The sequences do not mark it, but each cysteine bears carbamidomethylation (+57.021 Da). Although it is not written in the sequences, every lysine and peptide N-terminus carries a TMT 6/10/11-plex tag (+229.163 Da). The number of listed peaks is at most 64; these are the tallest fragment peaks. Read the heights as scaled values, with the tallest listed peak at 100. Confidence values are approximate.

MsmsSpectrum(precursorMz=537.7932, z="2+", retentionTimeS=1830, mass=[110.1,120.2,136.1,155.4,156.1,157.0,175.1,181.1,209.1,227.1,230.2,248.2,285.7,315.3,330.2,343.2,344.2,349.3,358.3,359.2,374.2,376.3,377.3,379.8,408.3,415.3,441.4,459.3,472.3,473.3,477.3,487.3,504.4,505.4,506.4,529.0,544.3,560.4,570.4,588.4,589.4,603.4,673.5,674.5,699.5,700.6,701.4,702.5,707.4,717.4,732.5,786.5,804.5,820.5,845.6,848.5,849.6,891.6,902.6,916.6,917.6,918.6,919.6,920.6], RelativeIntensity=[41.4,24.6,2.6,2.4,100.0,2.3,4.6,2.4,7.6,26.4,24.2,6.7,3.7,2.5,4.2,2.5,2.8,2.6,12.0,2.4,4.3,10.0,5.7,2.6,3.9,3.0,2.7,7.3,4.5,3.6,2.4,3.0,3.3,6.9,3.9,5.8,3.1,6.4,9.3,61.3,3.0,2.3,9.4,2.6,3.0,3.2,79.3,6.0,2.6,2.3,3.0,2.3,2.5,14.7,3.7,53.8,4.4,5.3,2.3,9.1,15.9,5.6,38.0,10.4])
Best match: QTELFAH
Probability correct: 0.99
Mods: only the fixed ones; Formula: C46[13C]4H76N11[15N]O14; Error: +0.9 ppm; Matched intensity: 75%; Bond coverage: 6 of 6; Neutral mass: 1073.572 Da; Specificity: one end was not made by the enzyme
Peaks accounted for: imm. H at 110.1; imm. F at 120.2; y1 at 156.1; y2-H2O at 209.1; y2 at 227.1; a1 at 330.2; b1 at 358.3; y3 at 374.2; b2-H2O at 441.4; b2 at 459.3; y4 at 487.3; a3 at 560.4; b3-H2O at 570.4; b3 at 588.4; b3 iso1 at 589.4; a4 at 673.5; y6-H2O at 699.5; b4 at 701.4; b4 iso1 at 702.5; y6 at 717.4; a5 at 820.5; b5 at 848.5; b5 iso1 at 849.6; b6-NH3 at 902.6; b6 at 919.6; b6 iso1 at 920.6

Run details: Origin (species): Homo sapiens. Proteins were cut into peptides with trypsin. Instrument: Orbitrap Fusion; fragmentation: HCD. Fragment tolerance: 0.5 m/z.